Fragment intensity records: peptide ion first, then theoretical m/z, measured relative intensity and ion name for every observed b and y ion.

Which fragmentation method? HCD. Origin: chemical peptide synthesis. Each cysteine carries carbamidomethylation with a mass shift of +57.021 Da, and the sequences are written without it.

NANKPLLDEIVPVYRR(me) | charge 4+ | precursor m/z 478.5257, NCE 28
186.087	80 = b2
189.135	70 = y1
306.196	10 = y7+++
352.714	340 = y5++
402.248	320 = y6++
458.790	350 = y7++
495.293	50 = y12+++
523.311	530 = y8++
537.991	90 = y13+++
576.005	40 = y14+++
580.825	1000 = y9++
599.684	20 = y15+++
637.367	210 = y10++
638.362	190 = b6
693.909	70 = y11++
704.420	170 = y5
742.435	1000 = y12++
806.483	10 = y13++

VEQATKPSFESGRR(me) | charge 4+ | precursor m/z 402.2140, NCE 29
189.135	60 = y1
229.118	80 = b2
245.148	80 = y4++
317.167	40 = y8+++
357.177	10 = b3
359.865	30 = y9+++
383.204	30 = y6++
393.547	20 = y10+++
417.226	70 = y11+++
426.720	100 = y7++
459.913	30 = y12+++
475.246	1000 = y8++
489.289	20 = y4
502.927	50 = y13+++
539.294	140 = y9++
589.817	240 = y10++
625.336	290 = y11++
949.485	20 = y8

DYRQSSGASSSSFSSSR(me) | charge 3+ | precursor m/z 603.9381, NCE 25
189.135	30 = y1
276.167	60 = y2
279.098	20 = b2
299.153	80 = y5++
342.669	30 = y6++
363.199	210 = y3
386.185	90 = y7++
397.675	60 = b7++
429.701	20 = y8++
433.194	290 = b8++
435.199	20 = b3
450.231	950 = y4
473.217	20 = y9++
476.710	360 = b9++
520.226	90 = b10++
563.257	40 = b4
597.299	1000 = y5
650.289	90 = b5
684.331	930 = y6
688.308	30 = y14++
737.321	140 = b6
766.358	100 = y15++
771.363	670 = y7
794.343	230 = b7
858.395	330 = y8
865.380	640 = b8
945.427	250 = y9
952.412	300 = b9
1039.444	170 = b10
1126.476	60 = b11
1213.508	70 = b12

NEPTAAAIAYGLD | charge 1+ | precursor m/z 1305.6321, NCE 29
244.093	100 = b2
467.214	120 = y4
513.230	90 = b5
584.267	410 = b6
651.335	80 = y6
655.305	1000 = b7
768.389	710 = b8
839.426	500 = b9
1002.489	230 = b10
1059.510	110 = b11
1062.547	170 = y11

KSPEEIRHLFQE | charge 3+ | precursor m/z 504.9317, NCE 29
148.060	430 = y1
157.097	20 = b3++
216.134	120 = b2
276.119	230 = y2
420.732	30 = b7++
423.187	100 = y3
442.230	20 = b4
471.761	70 = y7++
489.262	280 = b8++
536.271	30 = y4
545.804	650 = b9++
571.272	40 = b5
600.804	10 = y9++
619.338	1000 = b10++
649.330	410 = y10++
673.330	20 = y5
683.367	270 = b11++
692.846	340 = y11++
829.432	20 = y6
840.457	10 = b7
942.516	10 = y7
1071.558	20 = y8

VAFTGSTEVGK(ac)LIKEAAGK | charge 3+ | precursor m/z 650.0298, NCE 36
147.113	160 = y1
171.113	710 = b2
204.134	420 = y2
275.171	320 = y3
318.181	120 = b3
346.208	310 = y4
358.719	10 = y7++
419.229	50 = b4
475.251	310 = y5
500.314	70 = y9++
528.824	250 = y10++
578.358	300 = y11++
603.346	620 = y6
642.880	160 = y12++
693.404	270 = y13++
716.430	390 = y7
736.920	180 = y14++
737.419	80 = b14++
765.430	590 = y15++
815.954	400 = y16++
829.514	450 = y8
889.488	110 = y17++
925.007	50 = y18++
949.463	10 = b10
999.620	160 = y9
1056.641	1000 = y10
1155.710	410 = y11
1284.752	130 = y12
1385.800	70 = y13
1472.832	10 = y14
1529.853	40 = y15

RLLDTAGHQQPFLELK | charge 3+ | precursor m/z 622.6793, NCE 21
260.197	833 = y2
432.738	333 = b8++
496.767	667 = b9++
498.303	333 = b4
560.797	833 = b10++
684.867	500 = y12++
746.445	333 = y6
803.920	1000 = b14++
860.462	167 = b15++

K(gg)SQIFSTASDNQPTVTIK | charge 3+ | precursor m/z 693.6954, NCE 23
147.113	110 = y1
260.197	60 = y2
329.710	90 = y6++
330.177	20 = b2
359.698	30 = b5++
361.245	260 = y3
393.740	10 = y7++
403.214	20 = b6++
450.761	40 = y8++
453.738	30 = b7++
458.236	60 = b3
460.313	40 = y4
489.256	30 = b8++
508.275	20 = y9++
532.772	30 = b9++
551.791	60 = y10++
561.361	30 = y5
571.320	220 = b4
587.309	50 = y11++
590.286	50 = b10++
637.833	40 = y12++
647.307	90 = b11++
658.413	1000 = y6
681.349	60 = y13++
711.336	290 = b12++
718.388	240 = b5
754.883	40 = y14++
786.472	120 = y7
805.420	120 = b6
810.387	10 = b14++
859.921	30 = b15++
875.455	20 = y16++
900.515	160 = y8
906.468	100 = b7
910.445	30 = b16++
966.987	10 = b17++
977.505	150 = b8
1015.542	150 = y9
1064.537	50 = b9
1102.574	310 = y10
1173.611	60 = y11
1179.564	60 = b10
1274.659	20 = y12
1293.607	20 = b11
1361.691	20 = y13
1421.666	30 = b12

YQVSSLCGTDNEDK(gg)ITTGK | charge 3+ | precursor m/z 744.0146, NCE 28
147.113	50 = y1
204.134	140 = y2
292.129	1000 = b2
305.182	180 = y3
391.198	140 = b3
406.230	380 = y4
478.230	20 = b4
519.314	130 = y5
560.286	30 = y9++
617.799	30 = y10++
668.323	30 = y11++
678.346	20 = b6
696.834	70 = y12++
761.452	90 = y6
776.849	300 = y13++
833.391	140 = y14++
838.376	10 = b7
876.479	120 = y7
876.907	160 = y15++
920.423	460 = y16++
969.957	570 = y17++
1005.521	70 = y8
1033.987	30 = y18++
1119.564	90 = y9
1234.591	120 = y10
1335.639	60 = y11
1392.660	240 = y12
1552.691	110 = y13

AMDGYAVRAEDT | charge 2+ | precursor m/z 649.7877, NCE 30
120.066	110 = y1
203.085	370 = b2
235.092	130 = y2
318.112	180 = b3
375.133	100 = b4
435.172	30 = y4
538.197	30 = b5
591.273	290 = y5
614.269	30 = y11++
690.342	360 = y6
761.379	870 = y7
864.403	70 = b8
924.442	220 = y8
935.440	40 = b9
981.464	540 = y9
1064.483	130 = b10
1096.491	1000 = y10
1179.510	40 = b11